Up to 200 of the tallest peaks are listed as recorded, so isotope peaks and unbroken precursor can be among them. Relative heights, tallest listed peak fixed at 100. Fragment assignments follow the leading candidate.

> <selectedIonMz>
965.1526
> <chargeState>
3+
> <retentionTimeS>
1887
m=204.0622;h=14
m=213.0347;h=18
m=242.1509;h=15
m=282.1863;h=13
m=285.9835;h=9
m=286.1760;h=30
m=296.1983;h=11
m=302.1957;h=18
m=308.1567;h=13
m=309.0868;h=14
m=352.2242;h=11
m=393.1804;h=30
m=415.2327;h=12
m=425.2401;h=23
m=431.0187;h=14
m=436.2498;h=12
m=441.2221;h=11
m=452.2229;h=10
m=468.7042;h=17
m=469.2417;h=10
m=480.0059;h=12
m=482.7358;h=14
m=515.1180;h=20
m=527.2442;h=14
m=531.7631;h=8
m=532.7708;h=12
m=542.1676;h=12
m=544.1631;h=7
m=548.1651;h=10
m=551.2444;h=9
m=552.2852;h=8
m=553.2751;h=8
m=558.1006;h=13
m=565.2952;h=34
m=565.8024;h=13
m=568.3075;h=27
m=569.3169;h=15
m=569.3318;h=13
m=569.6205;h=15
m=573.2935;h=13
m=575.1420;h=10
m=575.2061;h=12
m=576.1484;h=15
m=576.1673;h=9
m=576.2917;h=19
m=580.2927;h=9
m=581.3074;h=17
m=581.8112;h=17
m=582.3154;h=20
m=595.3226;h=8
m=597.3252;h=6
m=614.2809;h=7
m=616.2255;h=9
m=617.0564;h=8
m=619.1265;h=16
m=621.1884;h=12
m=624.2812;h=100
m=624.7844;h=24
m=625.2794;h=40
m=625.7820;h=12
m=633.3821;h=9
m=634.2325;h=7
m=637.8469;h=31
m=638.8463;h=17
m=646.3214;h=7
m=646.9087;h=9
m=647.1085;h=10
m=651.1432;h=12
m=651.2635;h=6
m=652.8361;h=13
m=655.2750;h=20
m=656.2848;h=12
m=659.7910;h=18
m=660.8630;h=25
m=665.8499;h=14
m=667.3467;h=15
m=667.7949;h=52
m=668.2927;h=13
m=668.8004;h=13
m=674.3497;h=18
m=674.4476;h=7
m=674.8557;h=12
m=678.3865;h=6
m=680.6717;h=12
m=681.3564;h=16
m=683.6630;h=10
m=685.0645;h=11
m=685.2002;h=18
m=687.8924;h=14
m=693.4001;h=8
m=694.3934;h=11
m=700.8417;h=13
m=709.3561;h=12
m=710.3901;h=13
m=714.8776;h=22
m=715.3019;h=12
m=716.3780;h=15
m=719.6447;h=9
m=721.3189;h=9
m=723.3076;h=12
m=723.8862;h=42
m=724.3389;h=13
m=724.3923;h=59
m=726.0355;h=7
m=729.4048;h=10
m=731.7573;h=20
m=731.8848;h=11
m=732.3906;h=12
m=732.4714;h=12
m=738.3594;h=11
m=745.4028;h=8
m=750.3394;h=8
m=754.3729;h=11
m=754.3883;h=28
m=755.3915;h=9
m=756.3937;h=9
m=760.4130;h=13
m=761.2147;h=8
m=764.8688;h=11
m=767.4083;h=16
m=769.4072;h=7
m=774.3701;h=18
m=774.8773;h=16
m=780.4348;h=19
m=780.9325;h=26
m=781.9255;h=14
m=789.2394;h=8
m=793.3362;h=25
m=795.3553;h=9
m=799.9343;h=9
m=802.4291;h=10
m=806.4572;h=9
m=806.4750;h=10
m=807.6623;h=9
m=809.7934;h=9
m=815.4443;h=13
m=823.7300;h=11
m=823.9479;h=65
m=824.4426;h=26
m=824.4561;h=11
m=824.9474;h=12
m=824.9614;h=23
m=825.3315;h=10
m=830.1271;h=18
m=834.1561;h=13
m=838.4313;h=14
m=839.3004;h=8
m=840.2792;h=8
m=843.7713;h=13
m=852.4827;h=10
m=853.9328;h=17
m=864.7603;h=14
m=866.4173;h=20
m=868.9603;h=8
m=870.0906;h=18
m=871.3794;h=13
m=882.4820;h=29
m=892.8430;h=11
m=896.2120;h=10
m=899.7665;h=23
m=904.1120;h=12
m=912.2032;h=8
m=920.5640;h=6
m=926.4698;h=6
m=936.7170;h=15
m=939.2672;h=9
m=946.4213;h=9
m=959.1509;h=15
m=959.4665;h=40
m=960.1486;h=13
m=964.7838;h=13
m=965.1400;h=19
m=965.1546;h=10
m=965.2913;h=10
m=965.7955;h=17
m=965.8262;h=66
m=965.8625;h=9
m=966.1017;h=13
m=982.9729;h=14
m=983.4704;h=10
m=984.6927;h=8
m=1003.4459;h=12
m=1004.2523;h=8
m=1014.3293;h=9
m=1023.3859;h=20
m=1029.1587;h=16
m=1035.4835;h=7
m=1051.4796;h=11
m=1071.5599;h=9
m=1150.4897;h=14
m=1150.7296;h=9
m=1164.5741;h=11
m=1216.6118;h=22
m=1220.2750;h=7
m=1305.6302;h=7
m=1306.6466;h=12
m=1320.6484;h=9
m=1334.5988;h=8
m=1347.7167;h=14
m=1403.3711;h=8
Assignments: 393.1804 [y3 +KDM], 721.3189 [y6 +EQA], 468.7042 [y8²⁺ +TN], 1035.4835 [y9 +V], 1150.4897 [y10 +D], 624.2812 [y11²⁺ +P], 1334.5988 [y12 +S], 667.7949 [y12²⁺], 724.3389 [y13²⁺ +I], 870.0906 [y24³⁺], 286.1760 [b3 +IAT], 568.3075 [b6 +PAN], 754.3883 [b7 +W], 882.4820 [b8 +K], 576.2917 [b11²⁺ +PGD], 1347.7167 [b13 +PV], 674.3497 [b13²⁺], 723.8862 [b14²⁺ +V], 780.4348 [b15²⁺ +I], 823.9479 [b16²⁺ +S], 764.8688 [y14-H2O²⁺], 436.2498 [b5-H2O], 665.8499 [b13-NH3²⁺], 714.8776 [b14-H2O²⁺], 815.4443 [b16-NH3²⁺], 959.1509 [precursor-H2O³⁺], 959.4665 [precursor-NH3³⁺], 965.1546 [precursor³⁺], 296.1983 [internal-PVV], 527.2442 [internal-PDVTN], 565.2952 [internal-PGDPVV], 656.2848 [internal-PDVTNE], 624.7844 [y11²⁺+i], 668.2927 [y12²⁺+i], 668.8004 [y12²⁺+2i], 674.8557 [b13²⁺+i], 724.3923 [b14²⁺+i], 755.3915 [b7+i], 756.3937 [b7+2i], 780.9325 [b15²⁺+i], 824.4426 [b16²⁺+i], 824.4561 [b16²⁺+i], 824.9474 [b16²⁺+2i]
Assignment: IATPANWKPGDPVVISPDVTNEQAKDM (90%)
Chemical formula: C127H201N33O42S | Calculated monoisotopic mass: 2892.4328 Da | Error: +1.1 ppm | Share of listed intensity explained: 33% | Bond coverage: 14 of 26 | Species: Cicer arietinum | Neutral mass: 2892.436 Da | Stretches of unproven order: I1-T3, P4-N6, P9-D11, P12-V13, T20-N21, E22-A24, K25-M27

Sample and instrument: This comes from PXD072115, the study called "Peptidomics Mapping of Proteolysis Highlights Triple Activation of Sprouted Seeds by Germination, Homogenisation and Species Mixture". Endogenous peptides loaded on EvoTips; EvoSep One 30 samples-per-day method on a C18 Endurance column (15 cm), 44 min gradient; timsTOF Pro positive mode with TIMS and PASEF data-dependent acquisition, m/z 100-1700. The instrument was timsTOF Pro.